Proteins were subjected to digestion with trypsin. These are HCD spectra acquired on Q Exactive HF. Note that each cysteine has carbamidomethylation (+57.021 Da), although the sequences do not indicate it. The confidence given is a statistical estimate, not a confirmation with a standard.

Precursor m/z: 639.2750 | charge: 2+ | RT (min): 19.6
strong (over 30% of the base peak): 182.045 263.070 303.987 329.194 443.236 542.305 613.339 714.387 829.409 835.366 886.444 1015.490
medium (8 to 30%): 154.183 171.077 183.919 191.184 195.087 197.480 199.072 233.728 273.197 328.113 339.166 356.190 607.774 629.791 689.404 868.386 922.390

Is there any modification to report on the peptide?
Yes. To be listed: oxidation on M2.

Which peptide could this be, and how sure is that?
DM[+15.9949]EGDTAVNPGR [99%]

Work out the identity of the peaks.
b(2)-CH4SO+ at 199.072, b(2)+ at 263.070, b(3)-CH4SO+ at 328.113, y(3)+ at 329.194, y(4)+ at 443.236, y(5)+ at 542.305, y(6)+ at 613.339, y(7)+ at 714.387, y(8)+ at 829.409, y(9)+ at 886.444, y(10)+ at 1015.490